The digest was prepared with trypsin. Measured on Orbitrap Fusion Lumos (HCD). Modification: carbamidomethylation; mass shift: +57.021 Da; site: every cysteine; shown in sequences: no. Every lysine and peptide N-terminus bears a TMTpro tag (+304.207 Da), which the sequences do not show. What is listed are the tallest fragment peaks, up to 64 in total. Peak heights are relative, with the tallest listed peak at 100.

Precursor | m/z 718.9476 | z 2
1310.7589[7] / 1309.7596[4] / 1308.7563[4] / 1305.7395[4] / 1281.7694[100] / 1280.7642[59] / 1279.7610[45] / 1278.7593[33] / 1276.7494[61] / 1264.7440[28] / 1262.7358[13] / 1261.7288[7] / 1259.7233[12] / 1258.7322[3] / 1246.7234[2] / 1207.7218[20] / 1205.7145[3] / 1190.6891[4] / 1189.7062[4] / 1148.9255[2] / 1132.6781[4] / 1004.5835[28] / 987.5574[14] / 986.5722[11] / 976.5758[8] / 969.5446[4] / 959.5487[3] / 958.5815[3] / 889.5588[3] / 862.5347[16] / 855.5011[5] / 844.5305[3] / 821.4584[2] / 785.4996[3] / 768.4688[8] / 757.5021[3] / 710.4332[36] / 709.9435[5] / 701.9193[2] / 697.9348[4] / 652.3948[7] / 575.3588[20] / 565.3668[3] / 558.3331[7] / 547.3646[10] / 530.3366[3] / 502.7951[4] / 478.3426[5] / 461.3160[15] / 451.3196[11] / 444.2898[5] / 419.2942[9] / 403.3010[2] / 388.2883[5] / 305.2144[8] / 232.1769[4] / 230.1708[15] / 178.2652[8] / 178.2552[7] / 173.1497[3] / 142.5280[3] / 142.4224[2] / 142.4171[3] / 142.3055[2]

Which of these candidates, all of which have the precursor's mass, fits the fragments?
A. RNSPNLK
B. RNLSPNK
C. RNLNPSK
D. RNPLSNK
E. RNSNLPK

D: RNPLSNK.

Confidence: 0.98
Ion assignments: {"y1": 451.3196, "y2": 565.3668, "y3": 652.3948, "y5": 862.5347, "y6": 976.5758, "b1": 461.3160, "b2": 575.3588, "b4": 785.4996, "b6": 986.5722, "y5-H2O": 844.5305, "y6-NH3": 959.5487, "b2-NH3": 558.3331, "b4-NH3": 768.4688, "b5-NH3": 855.5011, "b6-NH3": 969.5446, "a2": 547.3646, "a4": 757.5021, "a6": 958.5815, "precursor-H2O++": 709.9435, "precursor-NH3++": 710.4332, "intact tag": 305.2144}